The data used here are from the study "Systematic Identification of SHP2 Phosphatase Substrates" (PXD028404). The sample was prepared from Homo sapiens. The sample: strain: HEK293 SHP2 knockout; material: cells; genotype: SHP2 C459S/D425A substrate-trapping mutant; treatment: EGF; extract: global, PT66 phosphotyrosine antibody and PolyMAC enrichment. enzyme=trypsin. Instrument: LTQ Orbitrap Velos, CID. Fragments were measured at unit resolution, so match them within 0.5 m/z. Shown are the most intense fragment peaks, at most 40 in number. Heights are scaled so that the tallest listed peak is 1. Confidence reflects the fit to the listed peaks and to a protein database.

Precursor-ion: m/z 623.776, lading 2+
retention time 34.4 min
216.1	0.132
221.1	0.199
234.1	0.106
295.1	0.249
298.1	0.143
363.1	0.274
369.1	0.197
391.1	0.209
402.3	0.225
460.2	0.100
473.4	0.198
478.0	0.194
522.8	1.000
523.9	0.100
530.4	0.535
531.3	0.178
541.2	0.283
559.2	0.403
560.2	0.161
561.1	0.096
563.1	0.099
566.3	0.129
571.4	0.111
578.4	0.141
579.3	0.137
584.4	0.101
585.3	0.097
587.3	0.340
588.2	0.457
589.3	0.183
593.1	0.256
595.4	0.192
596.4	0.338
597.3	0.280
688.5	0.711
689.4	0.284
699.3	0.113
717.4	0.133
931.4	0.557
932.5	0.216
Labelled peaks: {"y3": 402.3, "y4": 473.4, "y5": 530.4, "y7": 688.5, "y8": 931.4, "y9^2+": 522.8, "y10^2+": 566.3, "b4": 559.2, "b6": 717.4, "b4-H2O": 541.2, "b6-H2O": 699.3, "y5 isotope": 531.3, "b4 isotope": 560.2, "y7 isotope": 689.4, "y8 isotope": 932.5}
Plausible peptides: {"DSLY(ph)ASGANLR": "high"}
Calculated monoisotopic mass: 1245.5391 Da
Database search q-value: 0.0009
Protein match: Adhesion G protein-coupled receptor L1 (ADGRL1, O94910)
Protein's organism: Homo sapiens
Neutral mass: 1245.537 Da